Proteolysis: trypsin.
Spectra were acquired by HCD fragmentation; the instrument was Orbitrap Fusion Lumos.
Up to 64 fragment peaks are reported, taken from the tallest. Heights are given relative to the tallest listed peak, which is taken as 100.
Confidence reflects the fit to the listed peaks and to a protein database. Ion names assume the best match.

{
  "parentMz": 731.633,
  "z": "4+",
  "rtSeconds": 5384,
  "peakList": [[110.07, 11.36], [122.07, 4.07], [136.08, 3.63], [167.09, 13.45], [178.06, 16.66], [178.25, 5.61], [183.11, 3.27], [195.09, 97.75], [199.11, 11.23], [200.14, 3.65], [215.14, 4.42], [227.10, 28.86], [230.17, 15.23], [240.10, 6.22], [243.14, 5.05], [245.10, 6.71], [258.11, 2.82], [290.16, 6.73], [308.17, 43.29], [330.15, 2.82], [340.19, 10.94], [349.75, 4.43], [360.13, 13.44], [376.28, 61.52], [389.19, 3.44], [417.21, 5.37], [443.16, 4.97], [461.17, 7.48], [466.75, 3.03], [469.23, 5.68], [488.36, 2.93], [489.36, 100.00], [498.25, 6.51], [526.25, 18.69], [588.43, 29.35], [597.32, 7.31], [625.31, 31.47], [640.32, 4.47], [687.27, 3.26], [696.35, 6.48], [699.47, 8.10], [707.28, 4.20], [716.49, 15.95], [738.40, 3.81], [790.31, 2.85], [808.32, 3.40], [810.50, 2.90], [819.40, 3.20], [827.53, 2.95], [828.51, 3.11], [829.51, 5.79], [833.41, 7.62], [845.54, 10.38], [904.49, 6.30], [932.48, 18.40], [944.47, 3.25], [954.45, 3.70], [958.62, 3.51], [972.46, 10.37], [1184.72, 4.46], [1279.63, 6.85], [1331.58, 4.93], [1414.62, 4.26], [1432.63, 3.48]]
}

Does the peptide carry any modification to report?
Yes. To be listed: oxidation on M14 and a TMT 6/10/11-plex tag on K24.

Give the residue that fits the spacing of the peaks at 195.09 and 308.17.
Taking the difference yields 113.08, in agreement with leucine or isoleucine (L/I), residue mass 113.08.

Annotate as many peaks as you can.
* 489.36 = y2
* 195.09 = b2
* 376.28 = y1
* 308.17 = b3
* 625.31 = internal-PGAYHV
* 588.43 = y3
* 227.10 = internal-PE
* 526.25 = internal-PGAYH
* 932.48 = b9
* 716.49 = y4
* 230.17 = whole tag
* 167.09 = a2
* 360.13 = internal-PM[Oxidation]D
* 110.07 = H immonium
* 199.11 = internal-TP
* 340.19 = internal-PEL
* 845.54 = y5
* 699.47 = y4-NH3
* 833.41 = b8
* 461.17 = internal-PM[Oxidation]DT
* 1279.63 = b12
* 290.16 = b3-H2O
* 245.10 = internal-PM[Oxidation]
* 696.35 = b7
* 904.49 = y13 2+
* 240.10 = internal-EQ-H2O
* 469.23 = internal-PELE
* 417.21 = b8 2+
* 243.14 = internal-EL
* 640.32 = b12 2+
* 1184.72 = y8
* 215.14 = internal-EL-CO
* 707.28 = internal-PSYPM[Oxidation]D
* 136.08 = Y immonium
* 958.62 = y6
* 389.19 = internal-PGAY
* 687.27 = internal-PM[Oxidation]DTPE
* 828.51 = y5-NH3
* 466.75 = b9 2+
* 827.53 = y5-H2O
* 258.11 = internal-EQ

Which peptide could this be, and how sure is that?
GHIPGAYHVPSYPM[Oxidation]DTPELEQVLK[TMT6plex] - 85% / GHIPGAYHVPSYP[Oxidation]MDTPELEQVLK[TMT6plex] - 10%
The fragments leave the site open.

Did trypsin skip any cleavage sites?
Zero.

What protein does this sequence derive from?
Rhodanese domain protein (Dhaf_3866, B8FS94), residues 77 to 100.